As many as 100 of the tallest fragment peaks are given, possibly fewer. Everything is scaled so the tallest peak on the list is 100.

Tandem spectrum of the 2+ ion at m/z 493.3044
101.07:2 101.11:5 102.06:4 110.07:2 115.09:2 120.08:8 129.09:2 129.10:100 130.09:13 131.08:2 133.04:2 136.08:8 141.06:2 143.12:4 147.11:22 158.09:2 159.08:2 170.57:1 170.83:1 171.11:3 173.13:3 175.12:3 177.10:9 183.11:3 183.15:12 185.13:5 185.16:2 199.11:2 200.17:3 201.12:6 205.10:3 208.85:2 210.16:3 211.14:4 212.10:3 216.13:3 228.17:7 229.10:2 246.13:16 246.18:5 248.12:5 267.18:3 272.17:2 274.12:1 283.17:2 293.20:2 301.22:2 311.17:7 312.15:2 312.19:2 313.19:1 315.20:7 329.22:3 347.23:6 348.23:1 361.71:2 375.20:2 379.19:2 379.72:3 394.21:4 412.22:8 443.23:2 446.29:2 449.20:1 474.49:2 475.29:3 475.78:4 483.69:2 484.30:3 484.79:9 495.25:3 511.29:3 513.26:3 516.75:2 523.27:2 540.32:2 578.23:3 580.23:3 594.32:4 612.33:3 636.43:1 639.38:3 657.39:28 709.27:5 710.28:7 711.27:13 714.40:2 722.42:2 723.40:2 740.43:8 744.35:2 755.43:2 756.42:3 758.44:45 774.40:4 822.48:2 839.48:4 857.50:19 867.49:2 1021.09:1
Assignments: y1 (147.11), y2 (246.18), y3 (347.23), y4 (446.29), y6 (657.39), y7 (758.44), y7^2 (379.72), y8 (857.50), b2 (228.17), b3 (329.22), b5 (540.32), b6 (639.38), b7 (740.43), b8 (839.48), y1-18 (129.10), y1-17 (130.09), b2-18 (210.16), b2-17 (211.14), b3-17 (312.19), b7-18 (722.42), b7-17 (723.40), b7-18^2 (361.71), a1 (101.11), a2 (200.17), a3 (301.22), p-18^2 (484.30), p-17^2 (484.79), int(PNV) (311.17), int(VTPN) (412.22), int(PNVTV) (511.29)
Best hit: KVTPNVTVK (0.99)
Elemental formula: C44H80N12O13; Theoretical neutral mass: 984.5968 Da; From protein: Small ribosomal subunit protein uS7c (rps7, P06360); Protein's organism: Marchantia polymorpha; Precursor neutral mass: 984.594 Da; Residues the ladder does not order: P4-N5

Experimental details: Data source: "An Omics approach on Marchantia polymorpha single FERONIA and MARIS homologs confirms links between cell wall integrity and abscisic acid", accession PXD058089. Species of origin: Marchantia polymorpha. Experimental condition: run type: fraction series; material: thallus with rhizoids; pooled conditions: Tak-1, Tak-2, Mpfer-1, Mpmri-1; extract: strong cation exchange fractionation; fraction: SCX fraction 7. Proteins were cut into peptides with trypsin. Instrument: Q Exactive Plus (fragmentation by HCD).